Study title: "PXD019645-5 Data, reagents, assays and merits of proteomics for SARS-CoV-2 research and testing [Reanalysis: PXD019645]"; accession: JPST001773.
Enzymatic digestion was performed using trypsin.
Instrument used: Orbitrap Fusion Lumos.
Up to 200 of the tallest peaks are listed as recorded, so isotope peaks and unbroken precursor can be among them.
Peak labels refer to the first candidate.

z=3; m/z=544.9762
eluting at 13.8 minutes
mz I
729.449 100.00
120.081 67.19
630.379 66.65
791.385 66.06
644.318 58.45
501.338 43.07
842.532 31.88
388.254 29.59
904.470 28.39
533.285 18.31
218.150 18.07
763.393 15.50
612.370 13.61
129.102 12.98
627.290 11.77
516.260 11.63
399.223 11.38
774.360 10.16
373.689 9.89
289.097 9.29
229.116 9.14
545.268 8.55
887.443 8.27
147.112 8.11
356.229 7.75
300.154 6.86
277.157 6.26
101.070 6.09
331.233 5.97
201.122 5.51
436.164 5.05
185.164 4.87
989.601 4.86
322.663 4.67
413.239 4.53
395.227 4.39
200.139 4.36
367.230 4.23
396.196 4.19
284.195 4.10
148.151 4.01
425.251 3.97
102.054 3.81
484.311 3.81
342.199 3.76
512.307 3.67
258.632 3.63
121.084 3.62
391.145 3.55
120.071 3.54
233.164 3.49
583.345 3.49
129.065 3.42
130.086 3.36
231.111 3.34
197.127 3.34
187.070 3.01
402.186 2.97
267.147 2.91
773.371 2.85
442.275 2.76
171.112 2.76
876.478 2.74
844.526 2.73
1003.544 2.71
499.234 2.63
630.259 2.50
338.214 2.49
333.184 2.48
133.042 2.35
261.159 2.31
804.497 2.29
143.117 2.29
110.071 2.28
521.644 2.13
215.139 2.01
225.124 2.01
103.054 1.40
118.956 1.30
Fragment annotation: y1 at 147.112, y2 at 218.150, y3 at 331.233, y4 at 388.254, y5 at 501.338, y6 at 630.379, y7 at 729.449, y8 at 842.532, y9 at 989.601, b3 at 356.229, b4 at 516.260, b4++ at 258.632, b5 at 644.318, b5++ at 322.663, b6 at 791.385, b6++ at 396.196, b7 at 904.470, b8 at 1003.544, y1-H2O at 129.102, y1-NH3 at 130.086, y2-H2O at 200.139, y2-NH3 at 201.122, y5-NH3 at 484.311, y6-H2O at 612.370, b3-H2O at 338.214, b4-NH3 at 499.234, b5-NH3 at 627.290, b6-H2O at 773.371, b6-NH3 at 774.360, b7-NH3 at 887.443, a6 at 763.393, a7 at 876.478, int. IG-CO at 143.117, int. IG at 171.112, int. VE at 229.116, int. FL-CO at 233.164, int. FL at 261.159, int. IGL at 284.195, int. C[+57.0215]Q at 289.097, int. EIG at 300.154, int. LVE at 342.199, int. VEIG at 399.223, int. EIGL at 413.239, int. C[+57.0215]QF at 436.164, immonium Q at 101.070, immonium E at 102.054, immonium F at 120.081, immonium C(cam) at 133.042, immonium F M+1 at 121.084
Proposed peptide: KNIC[+57.0215]QFLVEIGLAK
Estimated confidence: secure
Other contenders: none
Calculated mass: 1631.9069 Da | Share of listed intensity explained: 86% | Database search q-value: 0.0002 | Observed mass: 1631.907 Da